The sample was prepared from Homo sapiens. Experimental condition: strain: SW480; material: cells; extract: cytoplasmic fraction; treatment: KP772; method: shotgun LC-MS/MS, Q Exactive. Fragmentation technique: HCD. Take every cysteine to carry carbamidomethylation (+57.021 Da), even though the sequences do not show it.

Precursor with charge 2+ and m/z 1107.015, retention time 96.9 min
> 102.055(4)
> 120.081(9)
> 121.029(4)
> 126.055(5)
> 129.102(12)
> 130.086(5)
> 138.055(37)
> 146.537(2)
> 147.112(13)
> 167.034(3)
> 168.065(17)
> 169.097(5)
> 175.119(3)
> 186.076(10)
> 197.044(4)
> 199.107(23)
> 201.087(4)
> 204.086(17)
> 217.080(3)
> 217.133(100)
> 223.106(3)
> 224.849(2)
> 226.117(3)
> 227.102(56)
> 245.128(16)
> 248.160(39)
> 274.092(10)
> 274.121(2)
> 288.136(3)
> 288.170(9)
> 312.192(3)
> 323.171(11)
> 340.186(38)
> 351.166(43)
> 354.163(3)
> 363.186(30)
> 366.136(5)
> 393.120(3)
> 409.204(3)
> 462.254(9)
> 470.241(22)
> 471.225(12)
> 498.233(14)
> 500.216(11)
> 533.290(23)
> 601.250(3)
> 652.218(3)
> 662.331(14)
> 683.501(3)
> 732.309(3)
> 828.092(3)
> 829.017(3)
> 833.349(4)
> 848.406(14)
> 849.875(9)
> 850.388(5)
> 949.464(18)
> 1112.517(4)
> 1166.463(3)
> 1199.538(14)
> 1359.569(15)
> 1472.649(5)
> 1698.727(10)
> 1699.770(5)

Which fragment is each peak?
- imm(E), 102.055
- imm(F), 120.081
- y(1)-H2O, 129.102
- y(1)-NH3, 130.086
- y(1), 147.112
- y(2), 248.160
- internal-PEL, 340.186
- b(4)-NH3, 351.166
- y(3), 363.186
- y(4), 462.254
- b(5)-NH3, 498.233
- internal-PELC, 500.216
- y(5), 533.290
- y(6), 662.331
- y(7), 848.406
- y(14)++, 849.875
- y(8), 949.464
- y(9), 1112.517
- y(10), 1199.538
- y(11), 1359.569
- y(12), 1472.649
- y(14), 1698.727

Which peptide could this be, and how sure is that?
QAAPFPELCSYTWEAVDTK, very strong

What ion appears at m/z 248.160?
The m/z 248.160 peak is y(2), meaning the last 2 residues (TK), charge 1+.

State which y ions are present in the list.
y1, y2, y3, y4, y5, y6, y7, y8, y9, y10, y11, y12 and y14.